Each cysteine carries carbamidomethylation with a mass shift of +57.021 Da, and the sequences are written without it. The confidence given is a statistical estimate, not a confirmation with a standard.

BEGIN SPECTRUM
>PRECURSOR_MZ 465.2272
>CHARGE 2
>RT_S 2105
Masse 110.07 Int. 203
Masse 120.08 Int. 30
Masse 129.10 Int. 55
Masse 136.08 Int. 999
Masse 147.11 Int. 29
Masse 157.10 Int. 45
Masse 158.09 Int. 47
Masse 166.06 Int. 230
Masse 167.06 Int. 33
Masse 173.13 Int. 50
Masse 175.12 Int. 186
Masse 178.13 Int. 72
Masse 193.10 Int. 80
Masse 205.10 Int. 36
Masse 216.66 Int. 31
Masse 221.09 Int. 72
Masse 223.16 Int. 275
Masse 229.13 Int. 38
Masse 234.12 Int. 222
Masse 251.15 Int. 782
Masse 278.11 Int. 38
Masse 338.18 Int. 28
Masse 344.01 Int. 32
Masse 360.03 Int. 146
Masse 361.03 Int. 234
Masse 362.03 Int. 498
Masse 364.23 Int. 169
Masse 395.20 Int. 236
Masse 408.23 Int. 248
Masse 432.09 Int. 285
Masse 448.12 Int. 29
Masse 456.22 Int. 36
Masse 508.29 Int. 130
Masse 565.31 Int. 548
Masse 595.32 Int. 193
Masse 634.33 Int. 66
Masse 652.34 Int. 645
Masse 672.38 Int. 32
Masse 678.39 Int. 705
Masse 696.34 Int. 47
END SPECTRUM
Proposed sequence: GGYGSIGYR [0.99]
Mods: none; Elemental formula: C41H60N12O13; Error: -0.5 ppm; Bond coverage: 6 of 8; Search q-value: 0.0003; Measured neutral mass: 928.440 Da; Order not fixed by the main ion series: G1-Y3
Peak labels:
m/z 136.08: immonium Y
m/z 158.09: y1-NH3
m/z 175.12: y1
m/z 278.11: b3
m/z 338.18: y2
m/z 395.20: y3
m/z 456.22: precursor-H2O^2+
m/z 508.29: y4
m/z 595.32: y5
m/z 634.33: y6-H2O
m/z 652.34: y6

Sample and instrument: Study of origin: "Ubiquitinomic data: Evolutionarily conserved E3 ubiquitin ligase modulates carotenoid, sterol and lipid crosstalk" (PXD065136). Species: Phaffia rhodozyma. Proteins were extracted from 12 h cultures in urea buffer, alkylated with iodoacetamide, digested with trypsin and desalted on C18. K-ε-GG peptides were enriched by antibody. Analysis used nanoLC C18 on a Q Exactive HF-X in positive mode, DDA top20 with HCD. Recorded for this sample: strain: CBS 6938; material: cells; time: 12 h culture; extract: K-ε-GG ubiquitin remnant peptide enrichment. Digestion protease: trypsin. Precursors were fragmented using HCD; instrument: Q Exactive HF-X.